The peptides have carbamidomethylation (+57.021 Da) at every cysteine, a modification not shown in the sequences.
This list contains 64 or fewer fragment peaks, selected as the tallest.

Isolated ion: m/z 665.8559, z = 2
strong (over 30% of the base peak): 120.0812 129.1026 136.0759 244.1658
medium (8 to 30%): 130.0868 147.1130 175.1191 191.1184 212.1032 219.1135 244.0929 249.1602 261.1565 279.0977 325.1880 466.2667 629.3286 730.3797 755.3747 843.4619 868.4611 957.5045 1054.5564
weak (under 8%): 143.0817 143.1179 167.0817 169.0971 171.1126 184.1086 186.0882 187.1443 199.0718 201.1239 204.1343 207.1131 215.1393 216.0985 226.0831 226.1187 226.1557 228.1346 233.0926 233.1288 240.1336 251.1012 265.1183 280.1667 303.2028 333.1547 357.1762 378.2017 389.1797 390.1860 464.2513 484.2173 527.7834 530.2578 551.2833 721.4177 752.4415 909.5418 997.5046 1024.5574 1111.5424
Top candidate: IYPNITYYGVK (0.99)
Modifications: none
Explained intensity: 42%
Neutral mass: 1329.697 Da
Residues whose order the peaks leave open: I1-Y2, G9-V10
Peak assignments:
136.08,immonium Y
129.10,y1-H2O
249.16,a2
147.11,y1
1054.56,y9
730.38,y6
957.50,y8
130.09,y1-NH3
629.33,y5
843.46,y7
466.27,y4
325.19,internal PNI
303.20,y3
378.20,internal ITY
357.18,y6-NH3^2
527.78,y9^2

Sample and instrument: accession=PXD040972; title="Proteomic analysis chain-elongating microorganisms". The sample: organism: Clostridium kluyveri-dominated enrichment culture; material: cell pellet; medium: mineral medium. The digest was prepared with trypsin. Which instrument and fragmentation? Q Exactive and HCD.